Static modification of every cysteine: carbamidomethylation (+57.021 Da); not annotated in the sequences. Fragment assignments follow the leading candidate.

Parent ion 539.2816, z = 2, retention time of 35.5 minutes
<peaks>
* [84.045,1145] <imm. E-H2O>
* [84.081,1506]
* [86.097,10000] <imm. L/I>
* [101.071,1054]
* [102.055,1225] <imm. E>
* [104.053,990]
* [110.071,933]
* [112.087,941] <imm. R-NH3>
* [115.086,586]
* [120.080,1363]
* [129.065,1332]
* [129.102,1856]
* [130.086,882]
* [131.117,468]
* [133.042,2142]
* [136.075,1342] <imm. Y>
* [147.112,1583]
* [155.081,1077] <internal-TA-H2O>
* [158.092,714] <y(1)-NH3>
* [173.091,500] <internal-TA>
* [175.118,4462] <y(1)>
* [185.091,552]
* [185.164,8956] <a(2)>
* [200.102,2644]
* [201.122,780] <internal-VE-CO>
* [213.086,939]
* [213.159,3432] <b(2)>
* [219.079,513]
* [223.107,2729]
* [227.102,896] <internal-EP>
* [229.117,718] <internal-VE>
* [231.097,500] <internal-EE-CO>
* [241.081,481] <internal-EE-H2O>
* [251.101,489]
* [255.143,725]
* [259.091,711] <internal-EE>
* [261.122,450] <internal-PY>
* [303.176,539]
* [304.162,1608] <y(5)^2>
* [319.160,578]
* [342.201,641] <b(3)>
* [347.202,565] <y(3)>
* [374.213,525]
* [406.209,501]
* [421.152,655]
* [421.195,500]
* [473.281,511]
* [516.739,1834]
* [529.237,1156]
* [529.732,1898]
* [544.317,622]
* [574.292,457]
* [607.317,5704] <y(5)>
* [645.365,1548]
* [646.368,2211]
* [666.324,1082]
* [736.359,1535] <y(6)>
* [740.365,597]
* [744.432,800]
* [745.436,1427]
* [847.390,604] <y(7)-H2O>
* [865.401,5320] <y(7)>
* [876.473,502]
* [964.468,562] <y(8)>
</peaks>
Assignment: LVEEPYTAR 0.99
Mods: none
Molecular formula: C48H76N12O16
Theoretical neutral mass: 1076.5502 Da
Bonds covered: 6 of 8
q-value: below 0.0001
Protein: Clustered mitochondria protein homolog (si:ch211-166a6.5, A0A671VX12)
Organism: Sparus aurata
Precursor neutral mass: 1076.549 Da
Order not fixed by the main ion series: P5-Y6, T7-A8

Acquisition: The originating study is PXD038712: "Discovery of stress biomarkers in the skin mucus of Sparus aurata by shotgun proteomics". Sample: Sparus aurata. Recorded for this sample: material: skin mucus; treatment: hypoxia. Proteins were proteolysed with trypsin. MS instrument: Q Exactive.